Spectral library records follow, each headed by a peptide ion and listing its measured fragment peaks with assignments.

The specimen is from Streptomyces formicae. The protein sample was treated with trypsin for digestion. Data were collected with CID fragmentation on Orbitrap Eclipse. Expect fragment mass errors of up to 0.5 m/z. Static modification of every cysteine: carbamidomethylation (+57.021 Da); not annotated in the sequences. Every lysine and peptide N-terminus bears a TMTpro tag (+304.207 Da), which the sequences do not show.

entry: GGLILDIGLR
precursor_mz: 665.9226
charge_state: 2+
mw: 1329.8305
mz: [338.77, 445.31, 451.41, 458.32, 459.21, 508.30, 517.42, 532.48, 548.42, 553.82, 555.33, 564.95, 565.41, 566.08, 573.27, 588.19, 592.45, 594.62, 606.14, 613.82, 616.78, 617.39, 620.96, 621.32, 621.76, 630.33, 630.71, 631.01, 639.66, 645.02, 645.51, 648.15, 648.73, 654.56, 656.95, 676.40, 677.48, 698.35, 724.79, 758.29, 758.63, 776.57, 800.42, 873.59, 874.54, 881.50, 912.70, 919.94, 920.43, 921.01, 931.52, 940.14, 940.58, 986.65, 987.13, 1101.63, 1169.75, 1170.75, 1171.80, 1172.69, 1173.73, 1174.72, 1175.71, 1176.73]
intensity: [80, 22, 54, 1000, 86, 49, 21, 46, 72, 33, 42, 22, 30, 22, 53, 48, 32, 23, 57, 84, 79, 63, 69, 165, 78, 76, 47, 68, 143, 49, 49, 147, 86, 52, 154, 129, 50, 47, 23, 45, 56, 24, 26, 959, 174, 30, 30, 36, 22, 26, 22, 28, 38, 45, 22, 29, 42, 101, 47, 41, 173, 102, 89, 89]
assignment: [null, null, null, "y4", "y4 isotope", null, null, "b3", null, null, "y5-H2O", null, null, null, "y5", null, null, null, null, null, null, "a4", null, null, null, null, null, null, null, null, "b4", null, null, null, "precursor-H2O^2", null, null, null, null, null, "b5", null, null, "b6", "b6 isotope", null, "y8", null, null, null, null, null, null, "b7", null, null, null, null, null, null, null, null, null, null]
Est. probability: 99%

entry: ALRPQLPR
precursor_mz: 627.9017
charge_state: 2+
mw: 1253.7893
mz: [272.12, 376.30, 451.23, 452.27, 478.27, 504.38, 530.07, 549.89, 554.93, 569.28, 570.37, 574.47, 575.07, 575.55, 579.29, 586.63, 587.15, 591.13, 591.84, 592.63, 593.17, 595.10, 596.90, 597.86, 598.45, 600.80, 601.40, 601.96, 605.24, 606.20, 606.82, 607.28, 607.70, 609.81, 610.40, 611.34, 612.53, 615.57, 616.05, 617.12, 618.79, 619.35, 620.01, 645.47, 646.32, 786.11, 862.41, 862.94, 955.65, 983.55, 1077.66, 1078.56, 1079.68, 1080.66, 1081.63, 1082.61, 1083.55, 1094.59, 1096.45, 1097.70, 1098.65, 1099.56, 1100.47, 1100.84]
intensity: [20, 20, 36, 18, 26, 19, 17, 570, 47, 23, 18, 23, 20, 19, 19, 20, 35, 20, 25, 773, 509, 18, 23, 250, 50, 22, 27, 84, 38, 25, 144, 101, 27, 55, 183, 32, 22, 20, 49, 27, 135, 1000, 89, 86, 17, 17, 29, 27, 28, 52, 31, 18, 22, 68, 39, 44, 23, 42, 22, 40, 64, 73, 22, 28]
assignment: ["y2", "b1", null, null, null, null, null, null, null, null, null, null, null, null, null, null, null, null, null, null, null, null, null, null, null, null, null, null, null, null, null, null, null, null, "y5", "y5 isotope", null, null, null, null, "precursor-H2O^2", null, null, "b3", "b3 isotope", null, null, null, "a6", "b6", null, null, null, "b7", "b7 isotope", null, null, null, null, null, null, null, null, null]
Est. probability: 95%

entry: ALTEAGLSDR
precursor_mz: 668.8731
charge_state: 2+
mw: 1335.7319
mz: [305.21, 348.18, 360.16, 376.28, 424.16, 431.02, 489.31, 547.35, 572.29, 582.83, 590.40, 616.19, 618.30, 619.33, 624.39, 630.68, 633.50, 634.00, 642.33, 642.86, 644.17, 645.17, 646.79, 647.20, 647.80, 648.36, 650.73, 651.39, 653.81, 656.97, 660.01, 701.37, 719.42, 720.43, 747.33, 790.47, 847.46, 848.24, 848.62, 849.42, 873.52, 932.59, 960.62, 961.54, 962.41, 1032.61, 1047.60, 1105.50, 1107.54, 1144.59, 1162.62, 1163.59, 1164.56, 1175.54, 1176.59, 1177.54, 1178.56, 1179.59, 1180.60, 1181.61, 1182.62, 1183.58, 1207.58, 1208.67]
intensity: [60, 91, 90, 270, 60, 69, 246, 68, 57, 56, 110, 57, 857, 58, 62, 70, 116, 159, 74, 101, 91, 76, 224, 83, 155, 61, 61, 117, 94, 67, 727, 74, 598, 52, 91, 173, 217, 146, 138, 54, 108, 60, 234, 463, 60, 97, 74, 60, 226, 59, 1000, 170, 59, 235, 836, 483, 361, 989, 865, 838, 679, 180, 76, 45]
assignment: [null, "a1", "y3-NH3", "b1", null, null, "b2", "y5", "b3-H2O", null, "b3", null, "y6", "y6 isotope", null, null, null, null, null, null, null, null, null, null, null, null, null, null, null, null, "precursor-H2O^2", "b4-H2O", "b4", "b4 isotope", "y7", "b5", "b6", null, null, null, null, "a7", "b7", "y9", "y9 isotope", null, "b8", null, null, "b9-H2O", "b9", "b9 isotope", null, null, null, null, null, null, null, null, null, null, null, null]
Est. probability: 99%